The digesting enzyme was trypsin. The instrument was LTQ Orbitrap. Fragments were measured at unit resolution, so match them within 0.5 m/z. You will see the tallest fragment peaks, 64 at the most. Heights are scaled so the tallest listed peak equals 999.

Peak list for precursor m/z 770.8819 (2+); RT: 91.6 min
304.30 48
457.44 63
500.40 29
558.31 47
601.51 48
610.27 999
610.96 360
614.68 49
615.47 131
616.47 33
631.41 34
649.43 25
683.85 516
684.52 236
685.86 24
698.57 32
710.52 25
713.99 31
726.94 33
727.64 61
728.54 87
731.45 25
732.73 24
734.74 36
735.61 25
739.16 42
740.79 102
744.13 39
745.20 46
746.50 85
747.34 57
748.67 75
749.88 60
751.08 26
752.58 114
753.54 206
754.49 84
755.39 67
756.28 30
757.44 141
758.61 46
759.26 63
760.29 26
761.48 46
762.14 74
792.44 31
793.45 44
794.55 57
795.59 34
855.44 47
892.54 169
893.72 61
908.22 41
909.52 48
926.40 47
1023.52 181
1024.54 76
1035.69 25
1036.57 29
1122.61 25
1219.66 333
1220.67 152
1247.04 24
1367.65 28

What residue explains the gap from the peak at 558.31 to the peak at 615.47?
A gap of 57.16 fits glycine (G), residue mass 57.02.

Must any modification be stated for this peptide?
Yes, as follows: a heavy SILAC label on R13.

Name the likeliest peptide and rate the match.
SSFPVMNYGTYLR(+6.02), near certain, 99%

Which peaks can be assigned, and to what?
{"304.30": "b3-18", "457.44": "y3", "500.40": "b5-18", "558.31": "y4", "610.27": "y10^2", "615.47": "y5", "616.47": "y5 isotope", "631.41": "b6-18", "649.43": "b6", "683.85": "y11^2", "746.50": "b7-17", "761.48": "y6-17", "892.54": "y7", "893.72": "y7 isotope", "909.52": "b8-17", "926.40": "b8", "1023.52": "y8", "1024.54": "y8 isotope", "1122.61": "y9", "1219.66": "y10", "1220.67": "y10 isotope"}

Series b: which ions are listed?
b6 and b8.

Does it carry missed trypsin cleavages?
It has none.